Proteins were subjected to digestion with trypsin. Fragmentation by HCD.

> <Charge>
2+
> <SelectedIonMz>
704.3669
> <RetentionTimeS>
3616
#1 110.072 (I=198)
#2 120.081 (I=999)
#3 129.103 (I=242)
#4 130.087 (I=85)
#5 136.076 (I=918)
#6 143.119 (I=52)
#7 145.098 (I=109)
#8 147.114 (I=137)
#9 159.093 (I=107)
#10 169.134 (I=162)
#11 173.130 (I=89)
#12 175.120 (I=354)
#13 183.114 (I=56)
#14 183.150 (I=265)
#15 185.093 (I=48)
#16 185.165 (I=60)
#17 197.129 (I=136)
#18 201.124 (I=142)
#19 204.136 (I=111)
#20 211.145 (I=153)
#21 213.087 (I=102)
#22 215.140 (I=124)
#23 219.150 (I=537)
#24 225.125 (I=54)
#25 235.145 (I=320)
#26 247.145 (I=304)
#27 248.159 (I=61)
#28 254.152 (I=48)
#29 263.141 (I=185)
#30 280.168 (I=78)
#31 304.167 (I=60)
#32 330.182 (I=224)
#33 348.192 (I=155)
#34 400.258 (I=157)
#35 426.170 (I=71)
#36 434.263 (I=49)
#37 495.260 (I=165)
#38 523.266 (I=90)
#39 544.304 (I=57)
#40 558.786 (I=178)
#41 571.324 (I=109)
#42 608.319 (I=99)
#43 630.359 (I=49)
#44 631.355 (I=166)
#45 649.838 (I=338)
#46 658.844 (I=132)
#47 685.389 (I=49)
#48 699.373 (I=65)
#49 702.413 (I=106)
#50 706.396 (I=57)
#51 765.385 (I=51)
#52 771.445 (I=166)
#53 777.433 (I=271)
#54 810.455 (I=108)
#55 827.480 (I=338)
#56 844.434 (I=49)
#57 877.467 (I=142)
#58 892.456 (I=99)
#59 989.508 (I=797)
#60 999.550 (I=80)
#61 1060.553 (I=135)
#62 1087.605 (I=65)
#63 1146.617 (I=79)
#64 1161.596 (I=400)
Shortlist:
#1 FVTAPDFNLIDR	0.99
Modifications: none; Theoretical neutral mass: 1406.7194 Da; Error: -0.1 ppm; Matched intensity: 39%; Bonds covered: 7 of 11; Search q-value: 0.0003; Observed mass: 1406.719 Da
Interpreted peaks: 175.120 is y1 | 630.359 is y5 | 777.433 is y6 | 892.456 is y7 | 989.508 is y8 | 495.260 is y8++ | 1060.553 is y9 | 1161.596 is y10 | 247.145 is b2 | 348.192 is b3 | 330.182 is b3-H2O | 219.150 is a2 | 120.081 is imm F
Probable second peptide in the scan: VYFDISIGNPVGK (2+, m/z 704.88): 147.114 is y1 | 204.136 is y2 | 263.141 is b2 | 400.258 is y4 | 571.324 is y6 | 999.550 is y10 | 1146.617 is y11